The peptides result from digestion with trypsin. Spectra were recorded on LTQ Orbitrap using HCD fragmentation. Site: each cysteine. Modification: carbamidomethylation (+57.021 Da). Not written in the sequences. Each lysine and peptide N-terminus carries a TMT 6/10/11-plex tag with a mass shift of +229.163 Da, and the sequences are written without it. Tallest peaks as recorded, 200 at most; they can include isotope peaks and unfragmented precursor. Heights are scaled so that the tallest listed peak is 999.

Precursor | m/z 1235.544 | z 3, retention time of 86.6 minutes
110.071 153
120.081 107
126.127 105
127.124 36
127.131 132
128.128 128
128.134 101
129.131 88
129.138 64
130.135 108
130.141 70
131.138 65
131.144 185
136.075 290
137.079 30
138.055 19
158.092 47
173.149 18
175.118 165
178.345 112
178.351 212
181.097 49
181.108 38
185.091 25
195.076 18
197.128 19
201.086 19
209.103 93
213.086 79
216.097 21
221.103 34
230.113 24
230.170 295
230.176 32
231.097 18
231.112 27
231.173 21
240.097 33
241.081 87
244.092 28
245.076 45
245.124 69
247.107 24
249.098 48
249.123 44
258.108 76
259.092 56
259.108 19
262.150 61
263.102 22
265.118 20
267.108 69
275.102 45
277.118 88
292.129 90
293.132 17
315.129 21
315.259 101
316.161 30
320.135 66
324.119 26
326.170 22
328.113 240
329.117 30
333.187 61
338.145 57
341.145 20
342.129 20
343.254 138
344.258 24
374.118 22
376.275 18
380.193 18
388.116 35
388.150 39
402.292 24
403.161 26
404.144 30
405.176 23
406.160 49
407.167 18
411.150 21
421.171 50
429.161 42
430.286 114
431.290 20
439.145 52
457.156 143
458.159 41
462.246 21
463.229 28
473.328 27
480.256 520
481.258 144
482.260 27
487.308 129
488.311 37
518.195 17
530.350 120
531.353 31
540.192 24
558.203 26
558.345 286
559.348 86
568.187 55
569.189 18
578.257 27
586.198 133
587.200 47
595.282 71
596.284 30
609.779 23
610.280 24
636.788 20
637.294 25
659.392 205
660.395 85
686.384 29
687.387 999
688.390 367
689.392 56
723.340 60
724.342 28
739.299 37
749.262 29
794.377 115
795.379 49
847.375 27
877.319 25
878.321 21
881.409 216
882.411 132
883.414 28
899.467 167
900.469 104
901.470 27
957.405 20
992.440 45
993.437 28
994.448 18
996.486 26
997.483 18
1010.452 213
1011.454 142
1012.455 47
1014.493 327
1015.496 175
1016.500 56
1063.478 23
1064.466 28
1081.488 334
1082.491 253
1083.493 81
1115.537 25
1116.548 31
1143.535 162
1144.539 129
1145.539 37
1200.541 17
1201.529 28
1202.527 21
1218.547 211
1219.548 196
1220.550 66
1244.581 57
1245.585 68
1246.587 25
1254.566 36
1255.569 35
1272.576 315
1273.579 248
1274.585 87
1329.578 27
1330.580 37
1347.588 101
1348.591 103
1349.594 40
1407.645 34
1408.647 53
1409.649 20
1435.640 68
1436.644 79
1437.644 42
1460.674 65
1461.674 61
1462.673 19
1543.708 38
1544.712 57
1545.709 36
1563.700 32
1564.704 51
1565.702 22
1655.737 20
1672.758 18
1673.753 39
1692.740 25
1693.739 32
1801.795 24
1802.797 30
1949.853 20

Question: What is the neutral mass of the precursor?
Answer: M = (m/z − 1.00728) × 3 = 3703.610 Da.

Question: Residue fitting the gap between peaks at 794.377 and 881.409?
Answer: The gap is 87.032, which matches serine (S), residue mass 87.032.

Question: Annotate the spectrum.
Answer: y1 +R = 175.118, y2 +S = 262.150, y3 +A = 333.187, y4 +F = 480.256, y5 +D = 595.282, y6 +Q = 723.340, y7 +A = 794.377, y8 +S = 881.409, y9 +E = 1010.452, y10 +A = 1081.488, y11 +H = 1218.547, y11^2 = 609.779, y12 +E = 1347.588, y13 +L = 1460.674, b1 +L = 343.254, b2 +S = 430.286, b3 +G = 487.308, b4 +A = 558.345, b5 +E = 687.387, b7 +PD = 899.467, b8 +D = 1014.493, b9 +E = 1143.535, b10 +E = 1272.576, b11 +Y = 1435.640, b12 +Q = 1563.700, b13 +E = 1692.740, y1-17 = 158.092, y2-17 = 245.124, y3-17 = 316.161, y4-18 = 462.246, y4-17 = 463.229, y5-17 = 578.257, y9-18 = 992.440, y10-18 = 1063.478, y10-17 = 1064.466, y11-18 = 1200.541, y11-17 = 1201.529, y12-18 = 1329.578, y14-64 = 1543.708, y15-64 = 1672.758, y16-64 = 1801.795, b8-18 = 996.486, b10-18 = 1254.566, a1 = 315.259, a2 = 402.292, a4 = 530.350, a5 = 659.392, a9 = 1115.537, a10 = 1244.581, a11 = 1407.645, internal HA-28 = 181.108, internal PD-28 = 185.091, internal AE = 201.086, internal HA = 209.103, internal PD = 213.086, internal SGA = 216.097, internal QE-28 = 230.113, internal EE-28 = 231.097, internal QE-18 = 240.097, internal EE-18 = 241.081, internal QD = 244.092, internal DE = 245.076, internal EH-18 = 249.098, internal EF-28 = 249.123, internal QE = 258.108, internal EE = 259.092, internal EF-18 = 259.108, internal DF = 263.102, internal EH = 267.108, internal EF = 277.118, internal YQ = 292.129, internal AQD = 315.129, internal EHA-18 = 320.135, internal EPD-18 = 324.119, internal PDD = 328.113, internal EHA = 338.145, internal EPD = 342.129, internal DEE = 374.118, internal LEH = 380.193, internal EFE-18 = 388.150, internal EYQ-18 = 403.161, internal QEF = 405.176, internal EFE = 406.160, internal EYQ = 421.171, internal EPDD = 457.156, internal PDDEE = 586.198, internal PDDEEY = 749.262, immonium H = 110.071, immonium F = 120.081, immonium Y = 136.075, cleaved tag = 230.170, reporter ion = 126.127, reporter ion = 127.124, reporter ion = 127.131, reporter ion = 128.128, reporter ion = 128.134, reporter ion = 129.131, reporter ion = 129.138, reporter ion = 130.135, reporter ion = 130.141, reporter ion = 131.138, reporter ion = 131.144, immonium Y M+1 = 137.079, internal YQ M+1 = 293.132, internal PDD M+1 = 329.117, b1 M+1 = 344.258, internal EFE M+1 = 407.167, b2 M+1 = 431.290, internal EPDD M+1 = 458.159, y4 M+1 = 481.258, y4 M+2 = 482.260, b3 M+1 = 488.311, a4 M+1 = 531.353, b4 M+1 = 559.348, internal PDDEE M+1 = 587.200, y5 M+1 = 596.284, y11^2 M+1 = 610.280, a5 M+1 = 660.395, b5 M+1 = 688.390, b5 M+2 = 689.392, y6 M+1 = 724.342, y7 M+1 = 795.379, y8 M+1 = 882.411, y8 M+2 = 883.414, b7 M+1 = 900.469, b7 M+2 = 901.470, y9-18 M+1 = 993.437, y9-18 M+2 = 994.448, b8-18 M+1 = 997.483, y9 M+1 = 1011.454, y9 M+2 = 1012.455, b8 M+1 = 1015.496, b8 M+2 = 1016.500, y10 M+1 = 1082.491, y10 M+2 = 1083.493, a9 M+1 = 1116.548, b9 M+1 = 1144.539, b9 M+2 = 1145.539, y11-17 M+1 = 1202.527, y11 M+1 = 1219.548, y11 M+2 = 1220.550, a10 M+1 = 1245.585, a10 M+2 = 1246.587, b10-18 M+1 = 1255.569, b10 M+1 = 1273.579, b10 M+2 = 1274.585, y12-18 M+1 = 1330.580, y12 M+1 = 1348.591, y12 M+2 = 1349.594, a11 M+1 = 1408.647, a11 M+2 = 1409.649, b11 M+1 = 1436.644, b11 M+2 = 1437.644, y13 M+1 = 1461.674, y13 M+2 = 1462.673, y14-64 M+1 = 1544.712, y14-64 M+2 = 1545.709, b12 M+1 = 1564.704, b12 M+2 = 1565.702, b13 M+1 = 1693.739, y16-64 M+1 = 1802.797

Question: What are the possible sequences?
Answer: LSGAEPDDEEYQEFEEM[Oxidation]LEHAESAQDFASR, probability 90%

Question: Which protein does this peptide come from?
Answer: Vacuole membrane protein 1 (VMP1, Q96GC9, Homo sapiens), residues 214 to 243.

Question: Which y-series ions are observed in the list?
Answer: y1, y2, y3, y4, y5, y6, y7, y8, y9, y10, y11, y12 and y13.

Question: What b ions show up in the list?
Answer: b1, b2, b3, b4, b5, b7, b8, b9, b10, b11, b12 and b13.

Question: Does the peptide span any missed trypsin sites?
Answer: Zero.